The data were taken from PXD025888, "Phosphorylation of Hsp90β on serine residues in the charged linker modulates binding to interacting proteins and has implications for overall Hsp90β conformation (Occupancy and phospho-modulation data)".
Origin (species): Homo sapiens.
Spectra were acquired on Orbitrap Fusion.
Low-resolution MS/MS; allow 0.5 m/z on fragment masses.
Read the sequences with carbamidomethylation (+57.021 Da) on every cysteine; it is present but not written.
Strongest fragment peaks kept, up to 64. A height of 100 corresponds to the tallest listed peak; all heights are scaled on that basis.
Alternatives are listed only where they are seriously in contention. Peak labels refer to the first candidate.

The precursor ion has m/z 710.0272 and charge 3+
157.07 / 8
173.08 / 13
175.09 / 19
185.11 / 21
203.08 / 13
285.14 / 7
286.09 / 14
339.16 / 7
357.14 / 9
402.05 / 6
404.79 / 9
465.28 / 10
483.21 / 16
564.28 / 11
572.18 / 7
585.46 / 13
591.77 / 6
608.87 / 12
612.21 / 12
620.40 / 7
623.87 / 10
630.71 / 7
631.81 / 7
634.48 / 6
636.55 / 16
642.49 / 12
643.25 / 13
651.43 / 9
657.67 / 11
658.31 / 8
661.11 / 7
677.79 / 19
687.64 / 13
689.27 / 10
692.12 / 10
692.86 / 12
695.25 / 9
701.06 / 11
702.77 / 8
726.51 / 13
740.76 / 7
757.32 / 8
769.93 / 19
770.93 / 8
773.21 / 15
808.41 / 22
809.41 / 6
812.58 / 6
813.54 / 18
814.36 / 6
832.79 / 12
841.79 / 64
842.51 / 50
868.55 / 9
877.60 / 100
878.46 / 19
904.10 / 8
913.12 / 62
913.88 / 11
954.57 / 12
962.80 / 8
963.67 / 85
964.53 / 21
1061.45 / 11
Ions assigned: 185.11 -> y1 +R(+10); 339.16 -> y3 +PG; 483.21 -> y5 +GS; 612.21 -> y6 +E; 808.41 -> y8 +PV; 404.79 -> y8++; 964.53 -> y10 +GV; 1061.45 -> y11 +P; 658.31 -> y13++ +SR(+10); 726.51 -> y14++ +H; 769.93 -> y15++ +S; 813.54 -> y16++ +S; 841.79 -> y17++ +G; 877.60 -> y18++ +A; 585.46 -> y18+++; 913.12 -> y19++ +A; 963.67 -> y20++ +T; 203.08 -> b2 +TT; 661.11 -> b14++; 465.28 -> y5-H2O; 868.55 -> y18-H2O++; 904.10 -> y19-H2O++; 954.57 -> y20-H2O++; 286.09 -> b3-H2O; 357.14 -> b4-H2O; 572.18 -> b7-H2O; 175.09 -> a2; 809.41 -> y8 isotope
Possible identities:
#1 TTTAAGSSHSR(+10)PGVPVEGSPGR(+10), 99%
Mods: a heavy SILAC label on R11 and a heavy SILAC label on R22; Molecular formula: C74[13C]12H142N22[15N]8O32; Precursor error: +1.2 ppm; From protein: Metal transporter CNNM3 (CNNM3, Q8NE01)